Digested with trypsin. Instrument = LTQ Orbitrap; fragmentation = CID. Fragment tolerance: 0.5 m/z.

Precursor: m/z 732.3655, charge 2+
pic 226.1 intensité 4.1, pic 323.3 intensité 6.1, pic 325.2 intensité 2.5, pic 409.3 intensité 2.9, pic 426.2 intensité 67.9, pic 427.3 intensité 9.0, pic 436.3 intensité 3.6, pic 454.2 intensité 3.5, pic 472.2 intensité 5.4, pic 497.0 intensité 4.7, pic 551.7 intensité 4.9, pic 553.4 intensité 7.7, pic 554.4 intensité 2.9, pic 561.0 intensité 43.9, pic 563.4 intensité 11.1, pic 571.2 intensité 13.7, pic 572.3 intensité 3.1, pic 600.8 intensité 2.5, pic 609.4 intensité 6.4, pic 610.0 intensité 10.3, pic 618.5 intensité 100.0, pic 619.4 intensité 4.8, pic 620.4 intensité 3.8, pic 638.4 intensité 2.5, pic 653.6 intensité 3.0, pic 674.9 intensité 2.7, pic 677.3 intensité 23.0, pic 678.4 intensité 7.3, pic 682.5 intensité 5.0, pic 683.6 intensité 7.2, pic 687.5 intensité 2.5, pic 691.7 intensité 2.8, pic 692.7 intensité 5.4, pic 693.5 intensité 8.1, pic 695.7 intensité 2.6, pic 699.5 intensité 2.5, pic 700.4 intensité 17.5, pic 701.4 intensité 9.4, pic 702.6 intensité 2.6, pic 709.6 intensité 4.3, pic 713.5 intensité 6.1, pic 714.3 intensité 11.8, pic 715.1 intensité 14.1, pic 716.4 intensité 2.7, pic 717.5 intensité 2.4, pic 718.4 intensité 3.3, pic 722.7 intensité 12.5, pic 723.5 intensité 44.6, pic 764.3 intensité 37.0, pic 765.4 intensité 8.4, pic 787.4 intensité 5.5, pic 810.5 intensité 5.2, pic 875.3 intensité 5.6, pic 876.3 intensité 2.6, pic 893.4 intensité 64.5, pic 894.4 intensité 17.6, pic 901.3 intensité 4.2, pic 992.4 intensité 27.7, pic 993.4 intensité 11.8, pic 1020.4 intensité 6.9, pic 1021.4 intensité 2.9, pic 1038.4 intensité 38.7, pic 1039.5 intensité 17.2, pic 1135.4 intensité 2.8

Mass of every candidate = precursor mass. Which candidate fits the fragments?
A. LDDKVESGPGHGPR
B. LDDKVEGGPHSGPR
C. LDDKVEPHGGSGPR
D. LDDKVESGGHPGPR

Which one? D, LDDKVESGGHPGPR.

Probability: 0.99
Peak annotations: 409.3 = y4-NH3 | 426.2 = y4 | 427.3 = y4 iso1 | 454.2 = b4-H2O | 472.2 = b4 | 553.4 = b5-H2O | 561.0 = y11^2 | 563.4 = y5 | 571.2 = b5 | 572.3 = b5 iso1 | 618.5 = y12^2 | 677.3 = y7 | 678.4 = y7 iso1 | 700.4 = b6 | 701.4 = b6 iso1 | 723.5 = p-H2O^2 | 764.3 = y8 | 765.4 = y8 iso1 | 787.4 = b7 | 875.3 = y9-H2O | 893.4 = y9 | 894.4 = y9 iso1 | 901.3 = b9 | 992.4 = y10 | 993.4 = y10 iso1 | 1020.4 = b10-H2O | 1038.4 = b10 | 1039.5 = b10 iso1 | 1135.4 = b11